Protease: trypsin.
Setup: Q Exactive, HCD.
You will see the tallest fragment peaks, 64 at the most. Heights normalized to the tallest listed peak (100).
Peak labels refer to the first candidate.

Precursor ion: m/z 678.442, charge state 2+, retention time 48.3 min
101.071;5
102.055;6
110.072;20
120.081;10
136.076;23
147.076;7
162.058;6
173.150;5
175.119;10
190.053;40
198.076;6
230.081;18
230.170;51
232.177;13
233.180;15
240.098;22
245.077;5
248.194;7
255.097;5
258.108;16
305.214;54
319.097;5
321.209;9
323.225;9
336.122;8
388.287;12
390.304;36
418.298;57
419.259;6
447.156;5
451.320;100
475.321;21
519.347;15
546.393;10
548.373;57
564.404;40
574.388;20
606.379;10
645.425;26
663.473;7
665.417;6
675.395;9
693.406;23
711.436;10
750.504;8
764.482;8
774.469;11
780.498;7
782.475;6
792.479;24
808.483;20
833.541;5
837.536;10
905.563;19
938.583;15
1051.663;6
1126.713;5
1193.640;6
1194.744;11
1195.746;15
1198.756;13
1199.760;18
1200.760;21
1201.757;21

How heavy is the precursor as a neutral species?
1354.869 Da, which is the difference m/z − 1.00728 multiplied by 2.

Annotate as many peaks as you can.
305.214 (tag ion), 390.304 (a1), 418.298 (b1), 451.320 (y1), 519.347 (b2), 546.393 (y2-18), 564.404 (y2), 606.379 (b3), 663.473 (y3), 665.417 (a4), 675.395 (b4-18), 693.406 (b4), 750.504 (y4), 764.482 (a5), 774.469 (b5-18), 792.479 (b5), 837.536 (y5), 905.563 (b6), 938.583 (y6)

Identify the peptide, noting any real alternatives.
1) (tmtpro)-LTSSVLK(tmtpro), confident

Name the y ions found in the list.
y1, y2, y3, y4, y5 and y6.